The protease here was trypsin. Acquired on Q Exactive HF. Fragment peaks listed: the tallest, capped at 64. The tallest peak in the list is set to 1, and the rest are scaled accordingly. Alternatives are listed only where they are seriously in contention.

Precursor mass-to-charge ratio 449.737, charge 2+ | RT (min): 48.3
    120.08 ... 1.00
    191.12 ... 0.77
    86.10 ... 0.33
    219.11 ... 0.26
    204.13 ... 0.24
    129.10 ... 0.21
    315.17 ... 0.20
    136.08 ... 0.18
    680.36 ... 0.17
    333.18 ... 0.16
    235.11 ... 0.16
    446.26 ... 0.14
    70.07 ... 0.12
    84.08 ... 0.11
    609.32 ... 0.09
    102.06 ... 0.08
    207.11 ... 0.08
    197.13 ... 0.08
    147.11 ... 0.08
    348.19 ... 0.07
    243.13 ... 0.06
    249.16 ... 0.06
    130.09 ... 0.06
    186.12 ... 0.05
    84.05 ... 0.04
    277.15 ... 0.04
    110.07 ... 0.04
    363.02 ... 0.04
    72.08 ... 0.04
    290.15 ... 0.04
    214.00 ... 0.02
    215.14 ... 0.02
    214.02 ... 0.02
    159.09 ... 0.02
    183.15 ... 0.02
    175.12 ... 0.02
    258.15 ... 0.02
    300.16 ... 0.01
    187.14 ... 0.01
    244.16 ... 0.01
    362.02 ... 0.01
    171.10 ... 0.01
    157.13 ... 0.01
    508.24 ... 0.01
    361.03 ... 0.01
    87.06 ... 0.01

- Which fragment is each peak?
  y(1) +K at 147.11, y(2) +G at 204.13, y(3) +E at 333.18, y(4) +L at 446.26, y(5) +Y at 609.32, y(6) +A at 680.36, b(2) +AF at 219.11, b(3) +A at 290.15, y(1)-H2O at 129.10, y(1)-NH3 at 130.09, y(2)-H2O at 186.12, y(3)-H2O at 315.17, a(2) at 191.12, internal-AY-CO at 207.11, internal-LE-CO at 215.14, internal-AY at 235.11, internal-LE at 243.13, internal-YL-CO at 249.16, internal-YL at 277.15, internal-LEG at 300.16, internal-AYL at 348.19, Imm-E-H2O at 84.05, Imm-K-NH3 at 84.08, Imm-L/I at 86.10, Imm-E at 102.06, Imm-F at 120.08, Imm-Y at 136.08

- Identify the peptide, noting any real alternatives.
  AFAYLEGK
P(correct): 0.99

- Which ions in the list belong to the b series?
  b2 and b3.

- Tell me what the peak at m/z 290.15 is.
  What appears at m/z 290.15 is b(3), namely the first 3 residues (AFA), charge 1+.

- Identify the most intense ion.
  m/z 120.08 is Imm-F: the immonium ion of phenylalanine.